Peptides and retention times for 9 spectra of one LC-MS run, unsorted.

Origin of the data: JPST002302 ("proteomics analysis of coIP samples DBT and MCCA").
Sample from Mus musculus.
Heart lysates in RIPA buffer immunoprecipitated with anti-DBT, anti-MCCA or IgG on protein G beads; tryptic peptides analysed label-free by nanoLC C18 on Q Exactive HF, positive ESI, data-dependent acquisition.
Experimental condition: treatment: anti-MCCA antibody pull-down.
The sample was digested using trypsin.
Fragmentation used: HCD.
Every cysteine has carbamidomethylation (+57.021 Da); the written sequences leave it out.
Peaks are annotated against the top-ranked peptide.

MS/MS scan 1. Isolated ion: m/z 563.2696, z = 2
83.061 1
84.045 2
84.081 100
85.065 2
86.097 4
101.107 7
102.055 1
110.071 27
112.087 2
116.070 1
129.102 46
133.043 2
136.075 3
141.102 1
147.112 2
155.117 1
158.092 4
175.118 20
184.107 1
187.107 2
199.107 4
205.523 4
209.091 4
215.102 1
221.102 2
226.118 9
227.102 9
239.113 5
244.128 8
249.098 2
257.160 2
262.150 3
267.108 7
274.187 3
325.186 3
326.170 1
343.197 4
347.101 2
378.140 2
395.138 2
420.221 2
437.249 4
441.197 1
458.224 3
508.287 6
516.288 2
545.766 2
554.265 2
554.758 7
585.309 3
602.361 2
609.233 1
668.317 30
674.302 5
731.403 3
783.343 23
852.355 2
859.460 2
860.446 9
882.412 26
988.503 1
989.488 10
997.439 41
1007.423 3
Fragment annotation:
ion	m/z
y1 +R	175.118
y2 +V	274.187
y3 +Y	437.249
y4 +A	508.287
y5 +C	668.317
y6 +D	783.343
y7 +V	882.412
y8 +D	997.439
b2 +KD	244.128
b3 +V	343.197
b4 +D	458.224
b7 +CAY	852.355
y1-NH3	158.092
y2-NH3	257.160
y3-NH3	420.221
b2-H2O	226.118
b2-NH3	227.102
b3-H2O	325.186
b3-NH3	326.170
b4-NH3	441.197
b4-NH3^2+	221.102
a1	101.107
precursor-H2O^2+	554.265
precursor-NH3^2+	554.758
internal DV-CO	187.107
internal DV	215.102
internal DCA	347.101
internal CAY	395.138
imm. K-NH3	84.081
imm. R-NH3	112.087
imm. C(cam)	133.043
imm. Y	136.075
Candidates:
* KDVDCAYVR	firm, 99%
Eluted at 7.9 min

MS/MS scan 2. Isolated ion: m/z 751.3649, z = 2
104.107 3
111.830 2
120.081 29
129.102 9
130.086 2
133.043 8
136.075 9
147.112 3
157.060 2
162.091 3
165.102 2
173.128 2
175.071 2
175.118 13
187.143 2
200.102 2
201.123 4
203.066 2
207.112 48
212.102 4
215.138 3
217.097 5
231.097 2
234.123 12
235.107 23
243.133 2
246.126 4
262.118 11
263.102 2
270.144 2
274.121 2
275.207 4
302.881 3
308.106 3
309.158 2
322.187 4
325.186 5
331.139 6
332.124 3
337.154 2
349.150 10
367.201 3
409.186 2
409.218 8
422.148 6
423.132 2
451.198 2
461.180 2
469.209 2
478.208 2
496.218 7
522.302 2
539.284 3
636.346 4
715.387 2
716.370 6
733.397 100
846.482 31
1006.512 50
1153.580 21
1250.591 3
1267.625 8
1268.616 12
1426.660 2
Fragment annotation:
ion	m/z
y1 +R	175.118
y2 +F	322.187
y3 +S	409.218
y4 +L	522.302
y5 +N	636.346
y6 +P	733.397
y6^2+	367.201
y7 +L	846.482
y8 +C	1006.512
y9 +F	1153.580
y10 +N	1267.625
b2 +SF	235.107
b3 +N	349.150
b4 +F	496.218
y6-H2O	715.387
y6-NH3	716.370
y10-NH3	1250.591
b2-H2O	217.097
b3-H2O	331.139
b3-NH3	332.124
b4-H2O	478.208
a2	207.112
internal LS-CO	173.128
internal LS	201.123
internal PN	212.102
internal FN-CO	234.123
internal CL-CO	246.126
internal FN	262.118
internal CL	274.121
internal FC	308.106
internal LPN	325.186
internal FNF	409.186
internal NFC	422.148
imm. F	120.081
imm. C(cam)	133.043
Candidates:
* SFNFCLPNLSFR	firm, 99%
Eluted at 34.7 min

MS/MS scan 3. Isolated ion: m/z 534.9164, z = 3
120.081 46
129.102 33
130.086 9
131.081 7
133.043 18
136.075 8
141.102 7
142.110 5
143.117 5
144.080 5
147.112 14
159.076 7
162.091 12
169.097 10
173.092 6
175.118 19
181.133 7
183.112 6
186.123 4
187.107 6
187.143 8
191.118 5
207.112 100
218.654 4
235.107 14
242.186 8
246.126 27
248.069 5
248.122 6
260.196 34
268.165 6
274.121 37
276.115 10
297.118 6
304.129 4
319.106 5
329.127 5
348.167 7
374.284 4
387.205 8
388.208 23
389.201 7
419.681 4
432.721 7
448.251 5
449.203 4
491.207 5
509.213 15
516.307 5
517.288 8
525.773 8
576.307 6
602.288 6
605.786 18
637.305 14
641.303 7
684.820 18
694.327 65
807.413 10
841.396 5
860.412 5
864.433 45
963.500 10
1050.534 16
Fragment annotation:
ion	m/z
y1 +R	175.118
y4 +SSC	509.213
y5 +K	637.305
y6 +G	694.327
y7 +L	807.413
y8 +G	864.433
y8^2+	432.721
y9 +V	963.500
y10 +S	1050.534
y10^2+	525.773
y11^2+ +C	605.786
y12^2+ +A	641.303
y13^2+ +S	684.820
b2 +SF	235.107
y4-H2O	491.207
b3-H2O	304.129
a2	207.112
internal SA-CO	131.081
internal SA	159.076
internal SV-H2O	169.097
internal GK	186.123
internal SV	187.107
internal CS	248.069
internal SAC	319.106
imm. F	120.081
imm. C(cam)	133.043
Candidates:
* SFSACSVGLGKSSCR	firm, 99%
Eluted at 13.3 min

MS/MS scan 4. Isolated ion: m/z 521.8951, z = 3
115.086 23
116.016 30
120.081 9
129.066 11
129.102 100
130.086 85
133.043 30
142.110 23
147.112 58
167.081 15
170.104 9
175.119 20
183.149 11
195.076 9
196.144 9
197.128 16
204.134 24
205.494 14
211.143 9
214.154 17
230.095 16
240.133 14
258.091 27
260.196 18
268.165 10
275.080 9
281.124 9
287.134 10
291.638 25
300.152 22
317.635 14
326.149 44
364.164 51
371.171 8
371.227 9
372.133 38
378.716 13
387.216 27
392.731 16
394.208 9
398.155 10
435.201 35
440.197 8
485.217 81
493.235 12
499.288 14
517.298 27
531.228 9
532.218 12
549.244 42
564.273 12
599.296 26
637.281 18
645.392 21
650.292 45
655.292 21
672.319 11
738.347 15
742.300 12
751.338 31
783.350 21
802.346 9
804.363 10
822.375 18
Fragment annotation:
ion	m/z
y1 +K	147.112
y2 +G	204.134
y3 +C	364.164
y4 +A	435.201
y5 +N	549.244
y6 +T	650.292
y7 +T	751.338
y8 +A	822.375
b2 +LP	211.143
b3 +C	371.171
b4 +N	485.217
b6 +PC	742.300
y1-H2O	129.102
y1-NH3	130.086
y5-NH3	532.218
y8-H2O	804.363
y10-H2O^2+	531.228
a2	183.149
internal TNA	287.134
internal PCN	372.133
imm. C(cam)	133.043
Candidates:
* LPCNPCATTNACGK	firm, 99%
Eluted at 10.5 min

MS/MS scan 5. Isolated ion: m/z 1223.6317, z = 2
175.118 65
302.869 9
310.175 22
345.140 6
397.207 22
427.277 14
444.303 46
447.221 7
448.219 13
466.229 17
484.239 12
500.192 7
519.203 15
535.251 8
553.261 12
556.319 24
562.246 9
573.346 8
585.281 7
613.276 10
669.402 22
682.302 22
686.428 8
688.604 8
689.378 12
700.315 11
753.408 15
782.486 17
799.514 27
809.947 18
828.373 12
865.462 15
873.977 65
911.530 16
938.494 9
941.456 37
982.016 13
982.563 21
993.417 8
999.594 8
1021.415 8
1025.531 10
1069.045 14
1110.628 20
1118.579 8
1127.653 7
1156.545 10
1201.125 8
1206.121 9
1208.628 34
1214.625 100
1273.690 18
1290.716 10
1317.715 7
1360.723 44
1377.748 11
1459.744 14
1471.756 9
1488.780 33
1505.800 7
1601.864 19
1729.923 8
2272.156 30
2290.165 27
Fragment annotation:
ion	m/z
y1 +R	175.118
y3 +LR	444.303
y4 +E	573.346
y5 +I	686.428
y6 +I	799.514
y8 +AE	999.594
y9 +Q	1127.653
y10 +Y	1290.716
y11 +S	1377.748
y11^2+	689.378
y12 +Q	1505.800
y12^2+	753.408
y13^2+ +L	809.947
y14^2+ +Q	873.977
y15^2+ +E	938.494
y16^2+ +S	982.016
y17^2+ +S	1025.531
y18^2+ +S	1069.045
y19^2+ +V	1118.579
b3 +(pyro)-QVV	310.175
b4 +S	397.207
b5 +S	484.239
b7 +SE	700.315
b8 +Q	828.373
b9 +L	941.456
b11 +QS	1156.545
b20	2272.156
y3-NH3	427.277
y4-NH3	556.319
y5-NH3	669.402
y6-NH3	782.486
y7-NH3	911.530
y8-NH3	982.563
y9-NH3	1110.628
y10-NH3	1273.690
y11-NH3	1360.723
y12-NH3	1488.780
y13-NH3	1601.864
y14-NH3	1729.923
y14-NH3^2+	865.462
b5-H2O	466.229
b6-H2O	553.261
b7-H2O	682.302
precursor-H2O^2+	1214.625
internal SEQ	345.140
Candidates:
* (pyro)-QVVSSSEQLQSYQAEIIELRR	firm, 99%
Eluted at 29.9 min

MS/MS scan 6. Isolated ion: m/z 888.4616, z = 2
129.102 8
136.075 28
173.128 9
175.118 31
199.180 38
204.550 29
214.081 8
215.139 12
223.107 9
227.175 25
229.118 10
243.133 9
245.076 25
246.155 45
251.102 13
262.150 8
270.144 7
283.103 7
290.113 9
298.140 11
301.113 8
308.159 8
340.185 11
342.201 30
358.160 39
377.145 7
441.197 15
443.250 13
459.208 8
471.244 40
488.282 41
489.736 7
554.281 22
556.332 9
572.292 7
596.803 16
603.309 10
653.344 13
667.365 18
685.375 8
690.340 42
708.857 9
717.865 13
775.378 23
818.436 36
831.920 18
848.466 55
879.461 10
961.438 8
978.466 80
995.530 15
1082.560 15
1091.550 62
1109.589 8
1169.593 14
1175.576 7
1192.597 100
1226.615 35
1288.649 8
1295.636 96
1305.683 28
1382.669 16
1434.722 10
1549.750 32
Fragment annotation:
ion	m/z
y1 +R	175.118
y2 +A	246.155
y4 +LE	488.282
y5 +D	603.309
y6 +S	690.340
y7 +K	818.436
y8 +C	978.466
y8^2+	489.736
y9 +L	1091.550
y10 +T	1192.597
y10^2+	596.803
y11 +L	1305.683
y11^2+	653.344
y12 +E	1434.722
y12^2+	717.865
y13 +D	1549.750
y13^2+	775.378
y14^2+ +L	831.920
b2 +IL	227.175
b3 +D	342.201
b4 +E	471.244
b6 +LT	685.375
b11	1288.649
y8-NH3	961.438
y10-NH3	1175.576
y12-H2O^2+	708.857
b6-H2O	667.365
a2	199.180
a4	443.250
precursor-H2O^2+	879.461
internal LT	215.139
internal LD	229.118
internal EL	243.133
internal DE	245.076
internal LDE	358.160
internal DELT	459.208
Candidates:
* ILDELTLCKSDLEAR	firm, 99%
Eluted at 22.9 min

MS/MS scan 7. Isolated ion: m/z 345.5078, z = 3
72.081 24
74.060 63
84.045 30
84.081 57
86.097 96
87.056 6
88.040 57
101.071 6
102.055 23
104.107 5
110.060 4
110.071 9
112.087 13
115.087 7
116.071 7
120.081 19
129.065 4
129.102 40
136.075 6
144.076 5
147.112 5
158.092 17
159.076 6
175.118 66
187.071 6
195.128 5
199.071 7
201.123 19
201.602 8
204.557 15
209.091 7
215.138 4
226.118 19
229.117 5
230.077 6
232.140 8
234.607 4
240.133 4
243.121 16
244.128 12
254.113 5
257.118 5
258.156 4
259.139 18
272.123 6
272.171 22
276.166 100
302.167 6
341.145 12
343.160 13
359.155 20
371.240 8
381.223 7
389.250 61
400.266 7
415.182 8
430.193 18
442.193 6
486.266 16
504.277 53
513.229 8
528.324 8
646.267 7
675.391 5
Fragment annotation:
ion	m/z
y1 +R	175.118
y2 +T	276.166
y3 +L	389.250
y3^2+	195.128
y4 +D	504.277
b2 +DK	244.128
b3 +D	359.155
b4 +A	430.193
b6 +TD	646.267
y1-NH3	158.092
y2-H2O	258.156
y2-NH3	259.139
y3-H2O	371.240
y4-H2O	486.266
b2-H2O	226.118
b3-H2O	341.145
b5-H2O	513.229
b5-H2O^2+	257.118
a1	88.040
internal DA-CO	159.076
internal DA	187.071
internal DL-CO	201.123
internal LT	215.138
internal DL	229.117
imm. T	74.060
imm. K-NH3	84.081
imm. L/I	86.097
imm. R-NH3	112.087
Candidates:
* DKDATDLTR	firm, 99%
Eluted at 6.6 min

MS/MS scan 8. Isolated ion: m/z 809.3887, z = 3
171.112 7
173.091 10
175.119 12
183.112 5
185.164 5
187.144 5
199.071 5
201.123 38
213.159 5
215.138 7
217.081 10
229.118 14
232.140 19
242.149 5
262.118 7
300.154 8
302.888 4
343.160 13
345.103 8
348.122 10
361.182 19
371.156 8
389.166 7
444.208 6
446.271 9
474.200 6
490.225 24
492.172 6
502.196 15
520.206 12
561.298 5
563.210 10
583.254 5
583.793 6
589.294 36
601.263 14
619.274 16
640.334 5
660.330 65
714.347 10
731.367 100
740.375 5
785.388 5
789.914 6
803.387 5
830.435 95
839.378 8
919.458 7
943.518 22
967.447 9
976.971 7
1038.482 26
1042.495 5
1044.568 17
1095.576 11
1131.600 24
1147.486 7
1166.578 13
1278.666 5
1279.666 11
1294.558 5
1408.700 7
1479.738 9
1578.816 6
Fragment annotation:
ion	m/z
y1 +R	175.119
y4 +IAS	446.271
y5 +D	561.298
y8 +QYD	967.447
y9 +A	1038.482
y10 +K	1166.578
y10^2+	583.793
y11 +I	1279.666
y11^2+	640.334
y12 +E	1408.700
y13 +A	1479.738
y13^2+	740.375
y14 +V	1578.816
y14^2+	789.914
y16^2+ +CV	919.458
y17^2+ +D	976.971
y18^2+ +M	1042.495
b2 +DL	229.118
b3 +N	343.160
b4 +M	474.200
b10	1147.486
y13-H2O^2+	731.367
y15-H2O^2+	830.435
a2	201.123
internal VA	171.112
internal VAE	300.154
Candidates:
* DLNMDCVVAEIKAQYDDIASR	good, 90%
Another precursor seems to contribute: TASEMVLADDNFSTIVAAVEEGR, charge 3, m/z 809.06; its peaks: b2 173.091, y2 232.140, y3 361.182, b4 389.166, y4 490.225, b5 520.206, y5 589.294, b6 619.274, y6 660.330, y9 943.518, y10 1044.568, y11 1131.600, y12 1278.666, b12 1294.558
Eluted at 40.5 min

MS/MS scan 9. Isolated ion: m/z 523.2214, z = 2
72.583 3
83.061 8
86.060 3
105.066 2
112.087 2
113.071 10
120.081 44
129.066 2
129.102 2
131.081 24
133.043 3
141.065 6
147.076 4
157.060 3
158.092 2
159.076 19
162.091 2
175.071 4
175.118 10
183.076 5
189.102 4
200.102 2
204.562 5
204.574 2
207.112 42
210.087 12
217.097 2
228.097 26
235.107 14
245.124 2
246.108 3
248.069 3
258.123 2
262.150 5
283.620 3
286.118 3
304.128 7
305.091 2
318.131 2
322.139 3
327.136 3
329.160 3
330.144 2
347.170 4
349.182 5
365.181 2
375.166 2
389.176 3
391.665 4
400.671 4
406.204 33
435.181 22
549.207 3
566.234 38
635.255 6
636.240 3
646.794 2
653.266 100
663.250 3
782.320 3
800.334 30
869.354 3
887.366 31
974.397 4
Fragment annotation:
ion	m/z
y1 +R	175.118
y2 +S	262.150
y3 +S	349.182
y4 +G	406.204
y5 +C	566.234
y5^2+	283.620
y6 +S	653.266
y6^2+	327.136
y7 +F	800.334
y7^2+	400.671
y8 +S	887.366
y9 +S	974.397
b2 +AS	159.076
b3 +S	246.108
y1-NH3	158.092
y2-NH3	245.124
y4-NH3	389.176
y5-NH3	549.207
y6-H2O	635.255
y6-NH3	636.240
y6-H2O^2+	318.131
y7-H2O	782.320
y7-H2O^2+	391.665
y8-H2O	869.354
y8-H2O^2+	435.181
b2-H2O	141.065
b3-H2O	228.097
b4-H2O	375.166
a2	131.081
internal SS-CO	147.076
internal SS-H2O	157.060
internal SS	175.071
internal SF-CO	207.112
internal SF-H2O	217.097
internal SF	235.107
internal SC	248.069
internal SSF-H2O	304.128
internal SCG	305.091
internal SSF	322.139
imm. R-NH3	112.087
imm. F	120.081
imm. C(cam)	133.043
Candidates:
* ASSFSCGSSR	firm, 99%
Eluted at 6.6 min